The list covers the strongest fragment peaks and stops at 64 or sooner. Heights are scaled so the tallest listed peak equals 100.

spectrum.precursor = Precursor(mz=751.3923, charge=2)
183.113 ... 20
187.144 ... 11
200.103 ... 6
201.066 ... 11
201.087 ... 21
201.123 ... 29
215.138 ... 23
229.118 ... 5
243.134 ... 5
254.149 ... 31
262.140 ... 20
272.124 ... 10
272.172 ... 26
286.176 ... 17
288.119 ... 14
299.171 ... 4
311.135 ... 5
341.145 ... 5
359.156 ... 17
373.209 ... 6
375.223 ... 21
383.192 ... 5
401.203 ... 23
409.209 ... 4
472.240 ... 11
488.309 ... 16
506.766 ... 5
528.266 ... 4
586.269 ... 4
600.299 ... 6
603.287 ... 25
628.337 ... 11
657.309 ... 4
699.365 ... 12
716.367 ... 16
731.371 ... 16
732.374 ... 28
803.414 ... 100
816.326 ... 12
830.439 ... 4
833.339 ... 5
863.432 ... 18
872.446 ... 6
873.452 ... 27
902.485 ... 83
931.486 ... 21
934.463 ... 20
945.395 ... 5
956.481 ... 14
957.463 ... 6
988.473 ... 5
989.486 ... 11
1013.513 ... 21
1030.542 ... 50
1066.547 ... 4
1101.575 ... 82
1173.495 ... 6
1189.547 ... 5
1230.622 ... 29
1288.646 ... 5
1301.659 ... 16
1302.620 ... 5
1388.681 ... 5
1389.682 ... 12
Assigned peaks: 262.140 y2 | 375.223 y3 | 488.309 y4 | 732.374 y6 | 803.414 y7 | 902.485 y8 | 1030.542 y9 | 1101.575 y10 | 1230.622 y11 | 1301.659 y12 | 1388.681 y13 | 201.123 b2 | 401.203 b4 | 472.240 b5 | 600.299 b6 | 699.365 b7 | 1013.513 y9-NH3 | 506.766 y9-H2O++ | 183.113 b2-H2O | 254.149 b3-H2O | 383.192 b4-H2O | 373.209 a4 | 200.103 AQ internal | 201.087 AQ(+0.98) internal | 229.118 DI internal | 272.124 AQ(+0.98)A internal | 288.119 SAQ(+0.98) internal | 299.171 AQV internal | 359.156 SAQ(+0.98)A internal
Match: LSAQ(+0.98)AQVAEDILDK - very high
Modified residues: deamidation on Q4 | Mass error: +1.9 ppm | Share of listed intensity explained: 65% | Bonds covered: 11 of 13 | Protein match: GTPase-activating protein and VPS9 domain-containing protein 1 (GAPVD1, Q14C86) | Residues whose order the peaks leave open: E9-D10, D13-K14

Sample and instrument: Sample source (organism): Homo sapiens. Experimental condition: run type: fraction series; material: cell lysate tryptic digest; method: 2D SCX-RP UHPLC-MS/MS, long gradients; fraction: SCX 10 mM salt step. The peptides come from proteins digested with trypsin. The peptide ions were fragmented by HCD.